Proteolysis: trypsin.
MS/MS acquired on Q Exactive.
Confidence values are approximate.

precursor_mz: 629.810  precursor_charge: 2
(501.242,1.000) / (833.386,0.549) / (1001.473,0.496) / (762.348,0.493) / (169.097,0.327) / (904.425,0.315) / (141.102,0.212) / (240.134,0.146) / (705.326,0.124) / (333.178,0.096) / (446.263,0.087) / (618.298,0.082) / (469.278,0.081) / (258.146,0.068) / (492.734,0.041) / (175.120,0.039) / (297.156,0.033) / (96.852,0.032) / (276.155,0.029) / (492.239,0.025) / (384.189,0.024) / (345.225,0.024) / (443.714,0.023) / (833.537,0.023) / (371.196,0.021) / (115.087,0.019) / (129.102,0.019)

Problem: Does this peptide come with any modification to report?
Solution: Negative.

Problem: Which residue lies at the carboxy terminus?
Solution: Arginine (R).

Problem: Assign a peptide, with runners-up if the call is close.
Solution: SGLPAAGSSNNQR, probability 99%

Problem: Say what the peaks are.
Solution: int PA-CO (141.102) | int PA (169.097) | y1 (175.120) | b3-H2O (240.134) | b3 (258.146) | int PAAG (297.156) | int PAAGS (384.189) | y9-H2O^2+ (443.714) | y10-H2O^2+ (492.239) | y10-NH3^2+ (492.734) | y10^2+ (501.242) | y5 (618.298) | y6 (705.326) | y7 (762.348) | y8 (833.386) | y9 (904.425) | y10 (1001.473)

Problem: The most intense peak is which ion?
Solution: m/z 501.242 is identified as y10^2+, representing the last 10 residues (PAAGSSNNQR), charge 2+.

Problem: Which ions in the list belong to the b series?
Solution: b3.

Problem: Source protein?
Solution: Anaerobically-induced outer membrane porin OprE (oprE, G3XDA5), residues 432 to 444.